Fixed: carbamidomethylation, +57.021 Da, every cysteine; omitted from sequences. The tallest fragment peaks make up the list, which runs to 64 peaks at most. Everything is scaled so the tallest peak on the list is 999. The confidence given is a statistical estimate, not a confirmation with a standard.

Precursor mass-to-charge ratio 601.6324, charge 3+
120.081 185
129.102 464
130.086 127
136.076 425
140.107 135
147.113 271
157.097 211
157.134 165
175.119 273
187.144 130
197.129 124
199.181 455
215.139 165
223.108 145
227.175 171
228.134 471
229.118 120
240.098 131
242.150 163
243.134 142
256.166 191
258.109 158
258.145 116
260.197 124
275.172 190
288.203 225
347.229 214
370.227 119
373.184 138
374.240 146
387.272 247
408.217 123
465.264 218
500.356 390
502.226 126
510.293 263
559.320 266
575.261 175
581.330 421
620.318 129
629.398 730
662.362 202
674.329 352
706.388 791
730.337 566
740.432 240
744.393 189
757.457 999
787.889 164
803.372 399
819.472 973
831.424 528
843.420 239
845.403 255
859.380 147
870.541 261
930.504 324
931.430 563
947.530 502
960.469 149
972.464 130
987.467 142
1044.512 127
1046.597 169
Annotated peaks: y1 +K (147.113) | y2 +L (260.197) | y3 +S (347.229) | y4 +Y (510.293) | y5 +A (581.330) | y6 +Y (744.393) | y7 +S (831.424) | y8 +E (960.469) | y13^2 (787.889) | y14^2 +D (845.403) | b2 +ID (229.118) | b6 (730.337) | b7 +L (843.420) | b8 +E (972.464) | y1-H2O (129.102) | y1-NH3 (130.086) | int DTR (373.184) | int TRN[+0.9840]E (502.226) | immonium Y (136.076)
Proposed peptides:
1. IDTRN[+0.9840]ELESYAYSLK (0.95)
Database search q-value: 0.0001 | Protein match: Endoplasmic reticulum chaperone BiP (HSPA5, P11021) | Species: Homo sapiens | Measured neutral mass: 1801.875 Da | Order taken from the database: T3-E6

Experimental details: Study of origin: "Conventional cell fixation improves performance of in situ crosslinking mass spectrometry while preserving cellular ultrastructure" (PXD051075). Species listed for the study: Escherichia coli and Homo sapiens. Recorded for this sample: strain: A549; material: cells; treatment: no fixation; dose: 1 mM labeling reagent; time: 30 min labeling; medium: Ham's F-12K with 10% FBS. Proteolytic enzyme: trypsin. Recorded with HCD fragmentation (instrument: Orbitrap Eclipse).